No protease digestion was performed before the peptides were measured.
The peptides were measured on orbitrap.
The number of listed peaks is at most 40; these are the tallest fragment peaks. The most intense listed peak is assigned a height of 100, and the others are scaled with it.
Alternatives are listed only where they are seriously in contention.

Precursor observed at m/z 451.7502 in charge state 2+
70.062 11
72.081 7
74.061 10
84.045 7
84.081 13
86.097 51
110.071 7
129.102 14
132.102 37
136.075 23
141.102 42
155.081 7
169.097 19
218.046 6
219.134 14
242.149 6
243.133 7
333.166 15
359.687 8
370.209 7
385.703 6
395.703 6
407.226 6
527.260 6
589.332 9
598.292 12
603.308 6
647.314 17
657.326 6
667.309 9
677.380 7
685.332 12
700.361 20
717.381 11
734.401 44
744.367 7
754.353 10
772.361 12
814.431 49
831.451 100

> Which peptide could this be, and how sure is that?
APGSKTTQL
Est. probability: 0.99

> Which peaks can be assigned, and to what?
mz,ion
831.451,y8
86.097,immonium L/I
814.431,y8-NH3
734.401,y7
141.102,a2
132.102,y1
169.097,b2
84.081,immonium K-NH3
717.381,y7-NH3
74.061,immonium T
243.133,y2-NH3
370.209,internal PGSK
155.081,internal PG
677.380,y6
84.045,immonium Q-NH3
407.226,y8-H2O++
242.149,y2-H2O

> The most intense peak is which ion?
The signal at m/z 831.451 is annotated y8: the last 8 residues (PGSKTTQL), charge 1+.